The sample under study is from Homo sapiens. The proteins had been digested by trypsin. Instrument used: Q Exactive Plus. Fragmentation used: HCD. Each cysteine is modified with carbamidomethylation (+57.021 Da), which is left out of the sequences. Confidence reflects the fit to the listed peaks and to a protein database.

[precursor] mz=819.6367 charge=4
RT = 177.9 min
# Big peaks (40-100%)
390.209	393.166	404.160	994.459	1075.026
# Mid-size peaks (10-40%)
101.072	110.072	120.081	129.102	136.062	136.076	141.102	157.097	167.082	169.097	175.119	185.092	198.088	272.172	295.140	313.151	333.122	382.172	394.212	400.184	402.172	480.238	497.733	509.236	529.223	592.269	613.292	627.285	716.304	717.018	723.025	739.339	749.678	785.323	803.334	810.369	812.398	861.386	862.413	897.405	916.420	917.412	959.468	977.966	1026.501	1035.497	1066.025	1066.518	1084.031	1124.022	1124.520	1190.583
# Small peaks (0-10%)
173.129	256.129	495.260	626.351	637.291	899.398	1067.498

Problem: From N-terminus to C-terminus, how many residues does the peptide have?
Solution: The peptide has 30 residues.

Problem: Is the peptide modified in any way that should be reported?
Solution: Yes, the peptide bears oxidation on M1 and phosphorylation on S19.

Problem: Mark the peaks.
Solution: 175.119 = y1 +R | 390.209 = y3 +QS | 592.269 = y5 +SD | 739.339 = y6 +F | 810.369 = y7 +A | 897.405 = y8 +S | 994.459 = y9 +P | 497.733 = y9^2 | 1190.583 = y11 +PV | 1124.022 = y20^2 | 749.678 = y20^3 | 333.122 = b3 +M(+15.99)GQ | 404.160 = b4 +A | 716.304 = b7 +PSQ | 803.334 = b8 +S | 916.420 = b9 +L | 861.386 = y15-NH3^2 | 977.966 = y18-H3PO4^2 | 1026.501 = y19-H3PO4^2 | 1075.026 = y20-H3PO4^2 | 785.323 = b8-H2O | 899.398 = b9-NH3 | 141.102 = int. AP-CO | 157.097 = int. PS-CO | 167.082 = int. PS-H2O | 169.097 = int. AP | 185.092 = int. PS | 256.129 = int. APS | 295.140 = int. PSQ-H2O | 313.151 = int. PSQ | 394.212 = int. PPAQ | 400.184 = int. PSQS | 509.236 = int. PPAQD | 626.351 = int. PSQSLL | 637.291 = int. PPAQDQ | 101.072 = Imm-Q | 120.081 = Imm-F | 1124.520 = y20^2 13C

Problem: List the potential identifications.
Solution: M(+15.99)GQAPSQSLLPPAQDQPRS(+79.97)PVPSAFSDQSR
Confidence: 0.99

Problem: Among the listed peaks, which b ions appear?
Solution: b3, b4, b7, b8 and b9.

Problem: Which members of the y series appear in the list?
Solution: y1, y3, y5, y6, y7, y8, y9, y11 and y20.